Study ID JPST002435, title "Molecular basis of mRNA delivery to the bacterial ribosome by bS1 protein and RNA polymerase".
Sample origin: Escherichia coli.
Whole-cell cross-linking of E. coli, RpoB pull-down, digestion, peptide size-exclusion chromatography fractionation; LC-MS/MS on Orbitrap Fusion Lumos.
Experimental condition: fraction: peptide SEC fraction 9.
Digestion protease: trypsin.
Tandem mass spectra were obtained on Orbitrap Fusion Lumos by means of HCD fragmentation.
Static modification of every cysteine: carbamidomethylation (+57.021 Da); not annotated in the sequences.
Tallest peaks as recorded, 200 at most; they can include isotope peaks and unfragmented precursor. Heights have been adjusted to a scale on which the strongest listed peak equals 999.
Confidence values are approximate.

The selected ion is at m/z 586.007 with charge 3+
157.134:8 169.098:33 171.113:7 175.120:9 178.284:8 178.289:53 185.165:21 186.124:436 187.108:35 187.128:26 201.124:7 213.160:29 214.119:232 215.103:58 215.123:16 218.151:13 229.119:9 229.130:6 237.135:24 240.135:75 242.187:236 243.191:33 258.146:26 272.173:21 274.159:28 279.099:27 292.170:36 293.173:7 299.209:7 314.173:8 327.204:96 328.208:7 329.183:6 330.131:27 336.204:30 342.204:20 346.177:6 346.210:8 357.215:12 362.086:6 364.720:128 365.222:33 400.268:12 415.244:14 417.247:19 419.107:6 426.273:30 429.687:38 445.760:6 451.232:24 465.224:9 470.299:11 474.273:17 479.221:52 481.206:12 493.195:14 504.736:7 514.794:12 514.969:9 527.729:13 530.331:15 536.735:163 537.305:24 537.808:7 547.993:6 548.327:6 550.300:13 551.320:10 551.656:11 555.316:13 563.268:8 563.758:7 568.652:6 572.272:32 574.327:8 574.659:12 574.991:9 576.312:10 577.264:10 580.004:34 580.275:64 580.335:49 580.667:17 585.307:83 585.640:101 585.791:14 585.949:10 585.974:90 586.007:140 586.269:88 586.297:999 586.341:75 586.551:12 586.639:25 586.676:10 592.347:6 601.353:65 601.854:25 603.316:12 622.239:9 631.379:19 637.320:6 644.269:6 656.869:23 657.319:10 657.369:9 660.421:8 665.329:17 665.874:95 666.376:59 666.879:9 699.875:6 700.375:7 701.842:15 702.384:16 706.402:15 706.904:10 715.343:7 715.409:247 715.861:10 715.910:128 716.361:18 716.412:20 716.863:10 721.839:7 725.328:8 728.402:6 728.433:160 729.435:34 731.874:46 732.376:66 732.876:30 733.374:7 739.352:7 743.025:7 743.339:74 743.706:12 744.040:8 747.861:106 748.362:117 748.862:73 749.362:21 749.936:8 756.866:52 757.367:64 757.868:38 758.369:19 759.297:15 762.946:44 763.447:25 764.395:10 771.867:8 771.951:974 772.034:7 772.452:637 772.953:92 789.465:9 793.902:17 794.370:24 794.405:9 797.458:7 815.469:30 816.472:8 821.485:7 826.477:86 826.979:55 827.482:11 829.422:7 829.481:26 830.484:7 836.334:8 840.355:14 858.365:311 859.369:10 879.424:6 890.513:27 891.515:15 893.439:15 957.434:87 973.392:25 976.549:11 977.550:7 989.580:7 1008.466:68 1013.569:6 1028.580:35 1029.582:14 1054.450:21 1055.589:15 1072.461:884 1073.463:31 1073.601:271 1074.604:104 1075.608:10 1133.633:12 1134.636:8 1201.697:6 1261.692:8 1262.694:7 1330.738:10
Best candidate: NVLVEKPFTPTLAQAK (almost certain)
Mods: none
Chemical formula: C81H134N20O23
Monoisotopic mass: 1754.9931 Da
Bond coverage: 14 of 15
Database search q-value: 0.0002
Protein's organism: Escherichia coli
Annotated peaks: 185.165 internal VL-CO; 186.124 a2; 187.128 a2+i; 201.124 y2-NH3; 213.160 internal VL; 214.119 b2; 215.123 b2+i; 218.151 y2; 229.119 internal VE; 240.135 internal EK-H2O; 258.146 internal EK; 299.209 a3; 327.204 b3; 328.208 b3+i; 329.183 y3-NH3; 342.204 internal LVE; 346.177 internal PFT; 346.210 y3; 357.215 internal VEK; 364.720 y7(2+); 365.222 y7(2+)+i; 415.244 y8(2+); 417.247 y4; 426.273 b4; 470.299 internal LVEK; 474.273 internal KPFT; 514.794 b9(2+); 514.969 y14(3+); 530.331 y5; 537.305 y10(2+); 537.808 y10(2+)+i; 547.993 y15(3+); 548.327 y15(3+)+i; 555.316 b5; 580.004 prec-H2O(3+); 580.335 prec-NH3(3+); 580.667 prec-NH3(3+)+i; 586.007 prec(3+); 586.341 prec(3+)+i; 586.676 prec(3+)+2i; 592.347 y11-H2O(2+); 601.353 y11(2+); 601.854 y11(2+)+i; 631.379 y6; 656.869 y12-H2O(2+); 657.369 y12-H2O(2+)+i; 665.874 y12(2+); 666.376 y12(2+)+i; 666.879 y12(2+)+2i; 706.402 y13-H2O(2+); 706.904 y13-H2O(2+)+i; 715.409 y13(2+); 715.910 y13(2+)+i; 716.412 y13(2+)+2i; 728.433 y7; 729.435 y7+i; 762.946 y14-H2O(2+); 763.447 y14-H2O(2+)+i; 771.951 y14(2+); 772.452 y14(2+)+i; 772.953 y14(2+)+2i; 821.485 y15(2+); 829.481 y8; 830.484 y8+i; 976.549 y9; 977.550 y9+i; 1028.580 b9; 1029.582 b9+i; 1055.589 y10-H2O; 1073.601 y10; 1074.604 y10+i; 1075.608 y10+2i; 1201.697 y11; 1330.738 y12